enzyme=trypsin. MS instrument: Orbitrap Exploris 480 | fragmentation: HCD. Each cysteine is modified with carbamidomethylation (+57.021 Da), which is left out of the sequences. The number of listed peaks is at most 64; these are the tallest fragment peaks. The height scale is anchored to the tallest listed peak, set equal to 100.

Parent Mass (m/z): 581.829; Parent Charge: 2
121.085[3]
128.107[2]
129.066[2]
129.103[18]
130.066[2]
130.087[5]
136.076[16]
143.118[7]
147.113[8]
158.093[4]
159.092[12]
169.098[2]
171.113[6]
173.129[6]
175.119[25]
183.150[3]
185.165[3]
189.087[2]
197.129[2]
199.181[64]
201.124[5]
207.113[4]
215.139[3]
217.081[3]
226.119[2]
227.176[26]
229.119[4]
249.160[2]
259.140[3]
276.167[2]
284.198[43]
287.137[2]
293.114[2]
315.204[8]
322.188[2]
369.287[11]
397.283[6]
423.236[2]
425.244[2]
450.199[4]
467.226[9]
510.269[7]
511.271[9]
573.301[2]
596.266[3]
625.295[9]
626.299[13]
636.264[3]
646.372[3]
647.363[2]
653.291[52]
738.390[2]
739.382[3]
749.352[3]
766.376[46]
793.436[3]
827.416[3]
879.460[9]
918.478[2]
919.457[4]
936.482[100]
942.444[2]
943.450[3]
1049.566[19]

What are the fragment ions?
ion	m/z
y1 +R	175.119
y3 +YE	467.226
y4 +E	596.266
y5 +G	653.291
y6 +I	766.376
y7 +L	879.460
y8 +G	936.482
y9 +L	1049.566
b2 +IL	227.176
b3 +G	284.198
b4 +L	397.283
y1-NH3	158.093
y2-NH3	287.137
y3-NH3	450.199
y5-NH3	636.264
y6-NH3	749.352
y8-H2O	918.478
y8-NH3	919.457
a2	199.181
a4	369.287
internal LG-CO	143.118
internal LG	171.113
internal EY	293.114
Y immonium	136.076

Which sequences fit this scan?
ILGLIGEYER
Confidence in the match: 0.99
Could also be: none close